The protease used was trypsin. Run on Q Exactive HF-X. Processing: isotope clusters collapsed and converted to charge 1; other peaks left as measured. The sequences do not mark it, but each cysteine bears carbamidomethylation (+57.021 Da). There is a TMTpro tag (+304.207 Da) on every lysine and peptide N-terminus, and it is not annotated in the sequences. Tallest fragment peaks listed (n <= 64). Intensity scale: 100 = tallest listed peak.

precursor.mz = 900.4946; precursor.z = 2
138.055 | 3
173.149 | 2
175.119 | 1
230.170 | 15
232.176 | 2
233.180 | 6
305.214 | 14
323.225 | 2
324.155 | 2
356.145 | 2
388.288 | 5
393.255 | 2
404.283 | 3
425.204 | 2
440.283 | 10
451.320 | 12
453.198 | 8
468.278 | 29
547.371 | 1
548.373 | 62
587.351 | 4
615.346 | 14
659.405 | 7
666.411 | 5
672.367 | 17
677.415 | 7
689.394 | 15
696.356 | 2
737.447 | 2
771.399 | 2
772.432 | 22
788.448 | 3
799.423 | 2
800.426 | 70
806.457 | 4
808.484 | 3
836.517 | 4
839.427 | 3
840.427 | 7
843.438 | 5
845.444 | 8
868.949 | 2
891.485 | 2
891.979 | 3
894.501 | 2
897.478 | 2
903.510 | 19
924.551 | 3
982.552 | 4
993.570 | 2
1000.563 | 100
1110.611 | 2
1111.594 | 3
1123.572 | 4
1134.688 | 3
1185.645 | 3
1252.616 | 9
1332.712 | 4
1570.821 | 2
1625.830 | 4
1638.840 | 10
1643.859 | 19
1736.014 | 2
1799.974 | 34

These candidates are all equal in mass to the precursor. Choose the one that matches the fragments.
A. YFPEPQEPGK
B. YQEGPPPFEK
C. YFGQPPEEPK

Choice C, YFGQPPEEPK. Match counts for b and y ions: 5 for A, 3 for B and 15 for C.

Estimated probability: 99%
Peak labels:
305.214,intact tag
324.155,internal-PPE
356.145,internal-PEE
440.283,a1
451.320,y1
453.198,internal-PPEE
468.278,b1
548.373,y2
587.351,a2
615.346,b2
659.405,y3-H2O
672.367,b3
677.415,y3
772.432,a4
788.448,y4-H2O
800.426,b4
806.457,y4
891.485,prec-H2O^2
891.979,prec-NH3^2
897.478,b5
903.510,y5
982.552,y6-H2O
1000.563,y6
1110.611,y7-H2O
1111.594,y7-NH3
1123.572,b7
1185.645,y8
1252.616,b8
1332.712,y9
1799.974,prec